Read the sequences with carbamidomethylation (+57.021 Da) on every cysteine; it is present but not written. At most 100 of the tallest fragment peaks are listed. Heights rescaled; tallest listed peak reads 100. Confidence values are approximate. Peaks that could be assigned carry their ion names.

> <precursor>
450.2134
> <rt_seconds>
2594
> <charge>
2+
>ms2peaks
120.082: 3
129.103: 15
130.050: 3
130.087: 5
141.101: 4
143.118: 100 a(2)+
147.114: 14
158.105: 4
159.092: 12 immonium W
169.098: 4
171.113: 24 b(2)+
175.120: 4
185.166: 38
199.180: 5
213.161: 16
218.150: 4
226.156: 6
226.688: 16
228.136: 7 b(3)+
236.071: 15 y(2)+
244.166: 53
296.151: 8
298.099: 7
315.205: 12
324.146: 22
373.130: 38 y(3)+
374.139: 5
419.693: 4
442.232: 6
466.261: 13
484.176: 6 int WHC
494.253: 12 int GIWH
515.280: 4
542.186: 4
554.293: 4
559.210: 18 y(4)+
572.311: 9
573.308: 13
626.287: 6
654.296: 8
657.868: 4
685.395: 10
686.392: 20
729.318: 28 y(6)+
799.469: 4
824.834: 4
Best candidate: AVGIWHCG [98%]
Mods: only the fixed ones
Chemical formula: C40H58N12O10S
Calculated mass: 898.4120 Da
Backbone bonds with an ion: 5 of 7
Source protein: Large ribosomal subunit protein eL43 (RPL37A, P61513)
Protein positions: 51-58
Neutral mass: 898.412 Da

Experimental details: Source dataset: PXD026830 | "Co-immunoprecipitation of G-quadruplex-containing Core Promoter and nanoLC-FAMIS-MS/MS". The sample originates from Homo sapiens. Sample details: strain: HEK293T; material: nuclear extract; extract: pull-down with biotinylated G4-containing core promoter DNA; treatment: vehicle (DMSO). Peptides were generated by digestion with trypsin. The spectra come from Orbitrap Exploris 480, and fragmentation was by HCD.